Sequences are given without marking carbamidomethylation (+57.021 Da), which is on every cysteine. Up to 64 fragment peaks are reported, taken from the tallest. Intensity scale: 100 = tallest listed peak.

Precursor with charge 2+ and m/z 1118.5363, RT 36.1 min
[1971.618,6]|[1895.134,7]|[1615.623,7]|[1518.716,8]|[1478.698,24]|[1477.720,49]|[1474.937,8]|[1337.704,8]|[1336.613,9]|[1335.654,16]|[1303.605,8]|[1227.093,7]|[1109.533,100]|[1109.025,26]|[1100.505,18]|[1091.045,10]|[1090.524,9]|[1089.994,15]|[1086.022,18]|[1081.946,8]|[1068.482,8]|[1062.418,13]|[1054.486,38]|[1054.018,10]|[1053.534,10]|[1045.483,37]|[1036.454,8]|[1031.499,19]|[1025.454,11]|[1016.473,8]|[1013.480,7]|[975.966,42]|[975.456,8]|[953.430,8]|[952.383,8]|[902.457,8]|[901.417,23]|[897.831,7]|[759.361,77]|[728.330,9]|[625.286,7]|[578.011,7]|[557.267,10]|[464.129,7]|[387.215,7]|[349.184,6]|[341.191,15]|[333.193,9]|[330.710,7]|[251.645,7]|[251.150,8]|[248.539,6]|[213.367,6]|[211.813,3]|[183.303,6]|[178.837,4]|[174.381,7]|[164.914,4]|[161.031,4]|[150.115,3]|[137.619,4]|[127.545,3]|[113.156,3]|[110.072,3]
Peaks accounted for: 341.191 y3; 557.267 y5; 901.417 y8; 1477.720 y14; 387.215 b3; 759.361 b6; 1335.654 b12; 1045.483 b19++; 1090.524 b10-NH3; 1109.533 prec-H2O++; 349.184 int(PPPG); 110.072 imm. H
ID: MVRGWEPPPGLDCAISEGHK
Certainty: 90%
Mods: only the fixed ones
Calculated monoisotopic mass: 2235.0565 Da
Precursor mass error: +0.7 ppm
Backbone bonds with an ion: 6 of 19
Precursor neutral mass: 2235.058 Da
Order not shown by the fragments: M1-R3, G4-E6, P7-D12, C13-I15, S16-E17, G18-H19

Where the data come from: Experimental condition: run type: standard. Fragmentation by HCD. Origin: chemical peptide synthesis.